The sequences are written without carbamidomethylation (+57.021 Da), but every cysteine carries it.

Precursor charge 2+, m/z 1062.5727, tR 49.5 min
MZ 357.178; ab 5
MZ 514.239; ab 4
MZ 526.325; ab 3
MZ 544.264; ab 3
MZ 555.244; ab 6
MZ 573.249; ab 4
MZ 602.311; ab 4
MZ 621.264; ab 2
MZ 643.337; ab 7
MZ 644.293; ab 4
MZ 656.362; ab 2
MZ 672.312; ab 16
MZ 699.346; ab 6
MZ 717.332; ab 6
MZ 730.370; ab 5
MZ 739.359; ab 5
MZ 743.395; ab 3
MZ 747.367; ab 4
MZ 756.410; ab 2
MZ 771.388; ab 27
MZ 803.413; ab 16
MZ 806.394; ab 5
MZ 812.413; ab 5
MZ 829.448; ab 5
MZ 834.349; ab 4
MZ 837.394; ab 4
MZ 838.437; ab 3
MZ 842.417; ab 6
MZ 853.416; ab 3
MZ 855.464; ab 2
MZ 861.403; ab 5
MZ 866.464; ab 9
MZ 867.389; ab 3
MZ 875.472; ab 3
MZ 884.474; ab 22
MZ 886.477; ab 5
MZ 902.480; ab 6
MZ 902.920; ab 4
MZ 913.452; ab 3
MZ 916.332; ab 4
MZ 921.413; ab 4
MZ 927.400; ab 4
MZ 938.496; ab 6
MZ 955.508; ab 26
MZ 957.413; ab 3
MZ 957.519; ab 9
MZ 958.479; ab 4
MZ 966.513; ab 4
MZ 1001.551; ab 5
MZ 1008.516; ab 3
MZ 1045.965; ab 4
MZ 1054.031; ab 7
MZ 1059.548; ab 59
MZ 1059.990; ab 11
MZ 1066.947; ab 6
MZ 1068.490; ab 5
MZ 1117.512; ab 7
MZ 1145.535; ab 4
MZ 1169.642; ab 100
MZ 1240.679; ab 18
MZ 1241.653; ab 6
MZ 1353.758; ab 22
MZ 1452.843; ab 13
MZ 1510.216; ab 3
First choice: QVESEVVIAPAVVPEETTVK
Match confidence: leaning, 80%
Other possibilities: VQESEVVIAPAVVPEETTVK, doubtful, 5%
Observed mass: 2123.131 Da
Fragment matches for the first candidate: 357.178 -> b3 | 555.244 -> b5-H2O | 573.249 -> b5 | 672.312 -> b6 | 743.395 -> a7 | 771.388 -> b7 | 803.413 -> y7 | 866.464 -> b8-H2O | 875.472 -> y17-H2O^2 | 884.474 -> b8 | 902.480 -> y8 | 938.496 -> b9-NH3 | 955.508 -> b9 | 1001.551 -> y9 | 1169.642 -> y11 | 1240.679 -> y12 | 1353.758 -> y13 | 1452.843 -> y14

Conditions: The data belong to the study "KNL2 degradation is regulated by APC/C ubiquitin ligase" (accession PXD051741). The sample comes from Arabidopsis thaliana. Recorded for this sample: extract: IgG bead affinity purification, in-gel tryptic digest. The protease used was trypsin. Data acquired on maXis.